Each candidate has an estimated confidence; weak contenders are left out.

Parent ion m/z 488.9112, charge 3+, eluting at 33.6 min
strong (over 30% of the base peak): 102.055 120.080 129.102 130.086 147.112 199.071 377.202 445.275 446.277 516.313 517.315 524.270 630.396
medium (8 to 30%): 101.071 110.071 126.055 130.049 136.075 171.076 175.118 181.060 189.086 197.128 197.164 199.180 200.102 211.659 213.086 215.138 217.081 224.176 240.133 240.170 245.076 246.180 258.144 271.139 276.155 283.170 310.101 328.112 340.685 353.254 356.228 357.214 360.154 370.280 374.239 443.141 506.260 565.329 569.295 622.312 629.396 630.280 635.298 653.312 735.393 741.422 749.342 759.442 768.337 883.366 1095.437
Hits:
* KKLPDDDEFTEK [secure]
Modified residues: none; Elemental formula: C64H101N15O24; Calculated mass: 1463.7144 Da; Protein: Guanylate cyclase (MEDL_20073, A0A8S3RGD5); Residues: 1217-1228; Organism: Mytilus edulis; Observed mass: 1463.712 Da; Order not fixed by the main ion series: P4-D5
What each peak is: 129.102 = b2(2+), 120.080 = imm. F, 147.112 = y1, 102.055 = imm. E, 130.086 = y1-NH3, 524.270 = y4, 377.202 = y3, 258.144 = y2-H2O, 328.112 = int(PDD), 353.254 = b3-NH3, 276.155 = y2, 653.312 = y5, 635.298 = y5-H2O, 443.141 = int(PDDD), 217.081 = int(DE-CO), 768.337 = y6, 883.366 = y7, 213.086 = int(PD), 506.260 = y4-H2O, 240.170 = b2-NH3, 370.280 = b3, 245.076 = int(DE), 1095.437 = y9, 565.329 = b5-NH3, 283.170 = b5-NH3(2+), 340.685 = b6-NH3(2+)

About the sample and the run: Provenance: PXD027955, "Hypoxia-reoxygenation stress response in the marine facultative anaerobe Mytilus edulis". The biological source of the sample is Mytilus edulis. Sample details: material: digestive gland mitochondria; extract: phosphoprotein enrichment; treatment: normoxic control. The digesting enzyme was trypsin. Instrument = Q Exactive.